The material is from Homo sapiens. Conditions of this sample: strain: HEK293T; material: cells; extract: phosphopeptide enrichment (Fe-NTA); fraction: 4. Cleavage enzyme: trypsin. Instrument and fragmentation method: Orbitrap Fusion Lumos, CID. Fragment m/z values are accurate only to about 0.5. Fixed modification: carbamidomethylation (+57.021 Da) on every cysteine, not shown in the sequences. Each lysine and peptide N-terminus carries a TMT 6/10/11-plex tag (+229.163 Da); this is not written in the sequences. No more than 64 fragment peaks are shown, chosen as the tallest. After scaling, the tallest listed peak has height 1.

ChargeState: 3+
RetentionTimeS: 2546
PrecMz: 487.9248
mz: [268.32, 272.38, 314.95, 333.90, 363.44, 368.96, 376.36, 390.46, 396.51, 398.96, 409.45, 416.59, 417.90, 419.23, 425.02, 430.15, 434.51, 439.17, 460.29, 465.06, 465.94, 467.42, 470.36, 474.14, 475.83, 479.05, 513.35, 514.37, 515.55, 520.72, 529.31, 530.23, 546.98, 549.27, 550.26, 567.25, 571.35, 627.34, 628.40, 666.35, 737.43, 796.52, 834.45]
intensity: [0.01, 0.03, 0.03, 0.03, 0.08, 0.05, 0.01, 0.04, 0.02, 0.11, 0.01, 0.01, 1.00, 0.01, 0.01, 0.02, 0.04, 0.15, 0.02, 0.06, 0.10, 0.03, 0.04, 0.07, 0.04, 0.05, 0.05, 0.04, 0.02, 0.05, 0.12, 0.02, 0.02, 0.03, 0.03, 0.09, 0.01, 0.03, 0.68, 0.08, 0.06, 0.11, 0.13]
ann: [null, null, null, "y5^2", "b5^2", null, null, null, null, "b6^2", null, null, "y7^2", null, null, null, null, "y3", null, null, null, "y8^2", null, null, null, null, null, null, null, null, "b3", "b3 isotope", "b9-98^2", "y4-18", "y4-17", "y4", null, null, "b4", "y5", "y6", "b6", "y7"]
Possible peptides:
#1 AVEVPAVQS(+79.97)PR: 0.99
PTMs: phosphorylation on S9 | Molecular formula: C58[13C]4H106N16[15N]O21P | Theoretical neutral mass: 1460.7591 Da | Matched intensity: 76% | Backbone bonds with an ion: 6 of 10 | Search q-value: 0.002 | Protein: Sororin (CDCA5, Q96FF9) | Organism: Homo sapiens | Termini: one end was not made by the enzyme | Order not fixed by the main ion series: A1-E3, S9-R11